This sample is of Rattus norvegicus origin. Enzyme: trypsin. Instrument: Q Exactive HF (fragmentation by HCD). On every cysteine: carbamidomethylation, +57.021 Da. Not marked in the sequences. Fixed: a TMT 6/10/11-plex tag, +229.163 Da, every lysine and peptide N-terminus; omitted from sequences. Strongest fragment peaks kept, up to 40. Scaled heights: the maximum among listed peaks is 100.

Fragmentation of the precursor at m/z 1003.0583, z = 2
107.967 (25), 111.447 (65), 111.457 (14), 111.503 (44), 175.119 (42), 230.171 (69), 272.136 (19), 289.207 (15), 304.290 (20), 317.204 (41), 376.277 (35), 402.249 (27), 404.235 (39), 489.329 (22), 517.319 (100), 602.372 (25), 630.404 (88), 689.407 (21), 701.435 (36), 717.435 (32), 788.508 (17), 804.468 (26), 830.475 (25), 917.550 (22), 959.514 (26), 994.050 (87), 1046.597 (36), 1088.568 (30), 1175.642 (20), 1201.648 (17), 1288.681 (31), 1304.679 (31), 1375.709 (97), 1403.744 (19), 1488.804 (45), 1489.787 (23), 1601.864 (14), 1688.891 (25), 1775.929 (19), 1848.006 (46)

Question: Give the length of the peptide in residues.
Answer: Residue count: 16.

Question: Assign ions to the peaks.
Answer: y1 175.119; cleaved tag 230.171; y2-NH3 272.136; a1 289.207; b1 317.204; y3 402.249; b2 404.235; a3 489.329; b3 517.319; y5 602.372; b4 630.404; y6 701.435; b5 717.435; b6 804.468; y7 830.475; b7 917.550; y8 959.514; prec-H2O++ 994.050; b8 1046.597; y9 1088.568; b9 1175.642; y10 1201.648; y11 1288.681; b10 1304.679; y12 1375.709; b11 1403.744; y13 1488.804; y14 1601.864; y15 1688.891

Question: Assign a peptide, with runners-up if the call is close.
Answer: SSLISSLEEEVSILNR [99%]

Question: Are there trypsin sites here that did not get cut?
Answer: Missed sites: 0.

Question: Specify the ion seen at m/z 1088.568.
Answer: The m/z 1088.568 peak is y9, meaning the last 9 residues (EEEVSILNR), charge 1+.

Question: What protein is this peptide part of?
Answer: Nuclear mitotic apparatus protein 1 (Numa1, F1LW91), residues 1218 to 1233.

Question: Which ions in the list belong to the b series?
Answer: b1, b2, b3, b4, b5, b6, b7, b8, b9, b10 and b11.